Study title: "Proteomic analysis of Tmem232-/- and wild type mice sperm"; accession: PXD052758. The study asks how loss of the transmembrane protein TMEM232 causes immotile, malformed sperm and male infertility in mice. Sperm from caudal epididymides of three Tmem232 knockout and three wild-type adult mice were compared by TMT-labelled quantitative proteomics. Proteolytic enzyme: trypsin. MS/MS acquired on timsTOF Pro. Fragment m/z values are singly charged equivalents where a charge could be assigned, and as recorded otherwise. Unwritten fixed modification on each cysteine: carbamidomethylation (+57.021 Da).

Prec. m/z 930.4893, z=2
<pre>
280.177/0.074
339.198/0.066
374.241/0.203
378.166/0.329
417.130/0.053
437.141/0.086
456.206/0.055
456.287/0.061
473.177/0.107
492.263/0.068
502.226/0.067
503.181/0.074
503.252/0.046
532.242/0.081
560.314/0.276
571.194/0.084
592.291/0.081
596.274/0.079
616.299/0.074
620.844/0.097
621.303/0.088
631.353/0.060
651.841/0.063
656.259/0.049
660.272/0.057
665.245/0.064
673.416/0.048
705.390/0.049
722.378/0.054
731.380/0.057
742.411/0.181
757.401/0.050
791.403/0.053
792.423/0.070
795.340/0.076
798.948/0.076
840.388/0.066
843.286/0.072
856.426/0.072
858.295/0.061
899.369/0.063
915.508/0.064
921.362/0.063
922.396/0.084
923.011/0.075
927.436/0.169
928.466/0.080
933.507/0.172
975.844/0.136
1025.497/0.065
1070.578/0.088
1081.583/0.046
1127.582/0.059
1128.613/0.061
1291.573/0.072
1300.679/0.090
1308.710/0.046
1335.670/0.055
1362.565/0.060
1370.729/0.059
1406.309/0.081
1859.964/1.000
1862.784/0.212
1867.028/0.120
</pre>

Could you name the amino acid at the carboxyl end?
Lysine (K).

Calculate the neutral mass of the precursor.
1858.964 Da, i.e. (m/z − 1.00728) × 2.

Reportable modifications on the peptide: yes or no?
No, there is none to report.

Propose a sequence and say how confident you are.
DYVLELGHPYLWVQK
P(correct): 99%

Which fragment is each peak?
- parent+, 1859.964
- b3+, 378.166
- y4+, 560.314
- y3+, 374.241
- y7+, 933.507
- y10++, 620.844
- b11+, 1300.679
- y8+, 1070.578
- y9+, 1127.582
- y5+, 673.416

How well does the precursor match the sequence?
The error is +1.2 ppm relative to the theoretical m/z of 930.4882.